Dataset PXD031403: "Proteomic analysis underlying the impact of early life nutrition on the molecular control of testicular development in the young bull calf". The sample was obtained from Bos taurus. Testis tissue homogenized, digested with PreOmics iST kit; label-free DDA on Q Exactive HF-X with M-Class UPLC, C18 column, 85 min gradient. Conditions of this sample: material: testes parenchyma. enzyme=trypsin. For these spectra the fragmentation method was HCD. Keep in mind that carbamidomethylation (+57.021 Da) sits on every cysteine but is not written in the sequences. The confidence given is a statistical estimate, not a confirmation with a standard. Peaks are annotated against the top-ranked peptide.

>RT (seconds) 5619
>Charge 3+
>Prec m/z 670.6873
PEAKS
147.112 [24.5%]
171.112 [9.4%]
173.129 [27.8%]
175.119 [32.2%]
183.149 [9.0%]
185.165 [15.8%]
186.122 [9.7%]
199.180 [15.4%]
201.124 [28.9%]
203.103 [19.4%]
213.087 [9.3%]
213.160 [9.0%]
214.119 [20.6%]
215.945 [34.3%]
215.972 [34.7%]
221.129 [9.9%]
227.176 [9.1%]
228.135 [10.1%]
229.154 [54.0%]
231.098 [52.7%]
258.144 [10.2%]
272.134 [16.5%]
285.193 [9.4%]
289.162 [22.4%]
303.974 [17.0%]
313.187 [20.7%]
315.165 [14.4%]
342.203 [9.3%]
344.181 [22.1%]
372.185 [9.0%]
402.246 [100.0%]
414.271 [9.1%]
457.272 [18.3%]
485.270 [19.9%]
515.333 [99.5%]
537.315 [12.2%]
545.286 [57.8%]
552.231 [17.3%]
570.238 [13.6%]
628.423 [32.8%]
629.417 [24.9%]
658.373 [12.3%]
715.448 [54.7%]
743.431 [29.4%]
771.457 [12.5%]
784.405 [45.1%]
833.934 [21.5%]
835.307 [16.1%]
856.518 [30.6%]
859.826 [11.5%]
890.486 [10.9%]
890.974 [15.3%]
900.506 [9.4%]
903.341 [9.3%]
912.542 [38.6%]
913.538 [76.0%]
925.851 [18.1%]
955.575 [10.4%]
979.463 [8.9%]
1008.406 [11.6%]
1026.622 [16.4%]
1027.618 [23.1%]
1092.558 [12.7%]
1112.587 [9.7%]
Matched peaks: y1 = 175.119; a2 = 203.103; b2-H2O = 213.087; b2 = 231.098; b3 = 344.181; y13^2 = 784.405; y14^2 = 833.934; y15^2 = 890.486; y7 = 979.463; y8 = 1092.558
Best match: TELVGPAHLIHEFVEYR
P(correct): 90%
Other possibilities: none
PTMs: none
Elemental formula: C93H140N24O26
Calculated mass: 2009.0371 Da
Error: +1.5 ppm
Bonds covered: 6 of 16
Protein match: Apoptotic protease-activating factor 1 (APAF1, A0A3Q1LZZ2)
Observed mass: 2009.040 Da
Order not fixed by the main ion series: T1-E2, G5-L9, H11-Y16
Likely also present: LGGSAVISLEGKPL, 2+, precursor 670.89. Ions: b2 = 171.112; b3 = 228.135; y2 = 229.154; b4 = 315.165; y4 = 414.271; b6 = 485.270; y7 = 743.431; y8 = 856.518; y10 = 1026.622